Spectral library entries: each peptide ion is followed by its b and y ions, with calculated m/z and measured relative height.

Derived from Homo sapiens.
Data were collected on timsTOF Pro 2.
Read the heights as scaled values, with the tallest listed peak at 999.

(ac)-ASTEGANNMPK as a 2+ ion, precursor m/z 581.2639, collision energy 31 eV
mz:244.166 int:318 y2+
mz:302.135 int:70 b3+
mz:375.206 int:205 y3+
mz:431.177 int:28 b4+
mz:488.199 int:258 b5+
mz:489.249 int:116 y4+
mz:559.236 int:172 b6+
mz:603.292 int:156 y5+
mz:673.279 int:51 b7+
mz:674.329 int:279 y6+
mz:731.350 int:999 y7+
mz:787.322 int:125 b8+
mz:860.393 int:516 y8+
mz:918.362 int:79 b9+
mz:961.441 int:112 y9+
mz:1048.473 int:128 y10+

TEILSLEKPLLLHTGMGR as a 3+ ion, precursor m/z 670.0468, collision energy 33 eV
mz:231.098 int:299 b2+
mz:232.140 int:157 y2+
mz:329.658 int:155 y6++
mz:344.182 int:159 b3+
mz:386.200 int:209 y7++
mz:420.202 int:110 y4+
mz:442.742 int:103 y8++
mz:457.266 int:86 b4+
mz:521.250 int:110 y5+
mz:544.298 int:134 b5+
mz:547.811 int:118 y10++
mz:562.832 int:110 b10++
mz:611.858 int:103 y11++
mz:657.382 int:73 b6+
mz:658.309 int:112 y6+
mz:676.379 int:153 y12++
mz:732.921 int:207 y13++
mz:744.445 int:172 b13++
mz:771.393 int:153 y7+
mz:776.437 int:500 y14++
mz:786.424 int:43 b7+
mz:794.969 int:77 b14++
mz:823.480 int:84 b15++
mz:832.979 int:999 y15++
mz:884.477 int:153 y8+
mz:889.521 int:177 y16++
mz:914.519 int:112 b8+
mz:917.511 int:153 b17++
mz:954.043 int:114 y17++
mz:997.561 int:108 y9+
mz:1011.572 int:28 b9+
mz:1094.614 int:161 y10+
mz:1350.824 int:84 b12+
mz:1351.751 int:43 y12+

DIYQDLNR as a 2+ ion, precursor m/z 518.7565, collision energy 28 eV
mz:289.162 int:68 y2+
mz:392.182 int:55 b3+
mz:402.246 int:165 y3+
mz:517.273 int:504 y4+
mz:520.240 int:110 b4+
mz:635.267 int:76 b5+
mz:645.331 int:999 y5+
mz:808.395 int:750 y6+
mz:921.479 int:27 y7+

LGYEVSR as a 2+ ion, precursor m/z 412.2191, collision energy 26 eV
mz:262.151 int:198 y2+
mz:334.176 int:106 b3+
mz:361.219 int:239 y3+
mz:463.219 int:177 b4+
mz:490.262 int:999 y4+
mz:653.325 int:547 y5+
mz:710.347 int:921 y6+

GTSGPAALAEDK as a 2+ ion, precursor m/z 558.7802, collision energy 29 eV
mz:262.140 int:698 y2+
mz:391.182 int:537 y3+
mz:462.219 int:999 y4+
mz:542.257 int:440 b7+
mz:575.304 int:376 y5+
mz:646.341 int:322 y6+
mz:717.378 int:526 y7+
mz:726.378 int:451 b9+
mz:814.430 int:494 y8+
mz:871.452 int:387 y9+
mz:958.484 int:752 y10+

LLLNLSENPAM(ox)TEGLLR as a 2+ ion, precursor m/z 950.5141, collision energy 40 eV
mz:454.302 int:999 b4+
mz:567.386 int:391 b5+
mz:654.418 int:443 b6+
mz:688.399 int:412 y6+
mz:783.461 int:350 b7+
mz:897.504 int:340 b8+
mz:1003.524 int:124 y9+
mz:1117.567 int:546 y10+
mz:1212.629 int:330 b11+
mz:1333.642 int:731 y12+

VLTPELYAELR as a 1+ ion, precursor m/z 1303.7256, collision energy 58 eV
mz:417.246 int:634 y3+
mz:540.303 int:602 b5+
mz:653.387 int:206 b6+
mz:764.430 int:983 y6+
mz:887.487 int:919 b8+
mz:893.473 int:729 y7+
mz:990.525 int:539 y8+
mz:1016.530 int:999 b9+
mz:1129.614 int:840 b10+

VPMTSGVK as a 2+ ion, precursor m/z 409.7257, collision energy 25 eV
mz:246.181 int:90 y2+
mz:303.203 int:90 y3+
mz:390.235 int:116 y4+
mz:491.282 int:688 y5+
mz:573.270 int:118 b6+
mz:622.323 int:999 y6+
mz:719.376 int:964 y7+

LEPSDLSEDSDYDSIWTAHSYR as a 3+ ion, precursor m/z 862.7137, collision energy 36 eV
mz:243.134 int:589 b2+
mz:425.214 int:673 y3+
mz:427.219 int:715 b4+
mz:460.722 int:831 y7++
mz:542.246 int:473 b5+
mz:562.273 int:494 y4+
mz:633.310 int:589 y5+
mz:655.330 int:610 b6+
mz:699.826 int:294 y11++
mz:734.358 int:589 y6+
mz:742.362 int:568 b7+
mz:800.855 int:231 y13++
mz:858.368 int:757 y14++
mz:920.437 int:704 y7+
mz:922.890 int:400 y15++
mz:966.406 int:999 y16++
mz:1022.948 int:610 y17++
mz:1080.461 int:662 y18++
mz:1081.464 int:589 b19++
mz:1120.553 int:389 y9+
mz:1123.977 int:105 y19++
mz:1172.504 int:936 y20++
mz:1188.490 int:305 b11+

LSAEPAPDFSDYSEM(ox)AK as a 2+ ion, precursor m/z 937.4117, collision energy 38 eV
mz:218.150 int:423 y2+
mz:365.185 int:85 y3+
mz:401.203 int:999 b4+
mz:498.256 int:77 b5+
mz:569.293 int:753 b6+
mz:581.260 int:384 y5+
mz:666.346 int:223 b7+
mz:744.323 int:154 y6+
mz:781.373 int:377 b8+
mz:859.350 int:500 y7+
mz:928.441 int:377 b9+
mz:946.382 int:561 y8+
mz:1093.451 int:438 y9+
mz:1130.500 int:400 b11+
mz:1208.478 int:200 y10+
mz:1305.530 int:676 y11+
mz:1376.568 int:169 y12+
mz:1473.620 int:169 y13+

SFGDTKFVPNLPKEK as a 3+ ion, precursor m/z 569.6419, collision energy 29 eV
mz:276.155 int:647 y2+
mz:490.248 int:222 b9++
mz:501.303 int:444 y4+
mz:547.269 int:601 b10++
mz:614.387 int:287 y5+
mz:636.299 int:287 b6+
mz:650.885 int:805 y11++
mz:652.338 int:537 b12++
mz:708.398 int:490 y12++
mz:728.430 int:666 y6+
mz:736.909 int:999 y13++
mz:783.367 int:305 b7+
mz:810.443 int:786 y14++
mz:825.483 int:823 y7+
mz:882.436 int:130 b8+
mz:924.551 int:351 y8+
mz:979.488 int:546 b9+
mz:1071.620 int:92 y9+
mz:1093.531 int:333 b10+
mz:1199.715 int:111 y10+

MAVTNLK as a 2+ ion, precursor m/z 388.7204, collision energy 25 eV
mz:260.197 int:353 y2+
mz:374.240 int:376 y3+
mz:475.287 int:540 y4+
mz:517.244 int:276 b5+
mz:574.356 int:500 y5+
mz:630.328 int:270 b6+
mz:645.393 int:999 y6+

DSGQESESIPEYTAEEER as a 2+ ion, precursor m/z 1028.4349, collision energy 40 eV
mz:388.146 int:467 b4+
mz:433.204 int:445 y3+
mz:517.189 int:306 b5+
mz:562.247 int:87 y4+
mz:604.221 int:663 b6+
mz:633.284 int:445 y5+
mz:733.263 int:292 b7+
mz:734.332 int:489 y6+
mz:820.296 int:328 b8+
mz:897.395 int:372 y7+
mz:933.380 int:759 b9+
mz:1026.438 int:365 y8+
mz:1030.432 int:547 b10+
mz:1123.490 int:999 y9+
mz:1236.574 int:160 y10+
mz:1322.538 int:190 b12+
mz:1323.606 int:182 y11+
mz:1452.649 int:80 y12+
mz:1539.681 int:197 y13+